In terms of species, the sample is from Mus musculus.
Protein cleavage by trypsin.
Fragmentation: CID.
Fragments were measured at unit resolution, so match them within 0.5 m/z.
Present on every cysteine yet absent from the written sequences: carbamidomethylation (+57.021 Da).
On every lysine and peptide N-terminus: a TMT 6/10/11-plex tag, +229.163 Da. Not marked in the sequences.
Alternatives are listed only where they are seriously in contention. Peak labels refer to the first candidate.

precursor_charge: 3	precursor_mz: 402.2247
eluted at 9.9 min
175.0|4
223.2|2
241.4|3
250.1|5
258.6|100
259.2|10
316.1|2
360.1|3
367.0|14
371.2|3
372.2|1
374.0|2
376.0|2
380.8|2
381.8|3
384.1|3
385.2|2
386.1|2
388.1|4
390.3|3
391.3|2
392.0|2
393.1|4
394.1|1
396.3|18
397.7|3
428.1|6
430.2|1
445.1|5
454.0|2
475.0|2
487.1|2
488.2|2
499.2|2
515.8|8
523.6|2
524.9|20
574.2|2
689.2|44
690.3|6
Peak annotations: y1 +R 175.0; y4 +GGR 445.1; y5++ +A 258.6; y6++ +D 316.1; b3 +SLG 487.1; b4 +S 574.2; b5 +D 689.2; b6++ +A 380.8; b9++ +GGR 515.8; y4-NH3 428.1; p-H2O+++ 396.3; b5 13C 690.3
Suggested sequence: SLGSDAGGRR
P(correct): 0.99
Modifications: only the fixed ones
Chemical formula: C45[13C]4H86N17[15N]O17
Calculated monoisotopic mass: 1203.6523 Da
Precursor error: -0.0 ppm
Intensity explained: 66%
Backbone bonds with an ion: 5 of 9
Measured neutral mass: 1203.652 Da
Residues whose order the peaks leave open: S1-G3, G7-R9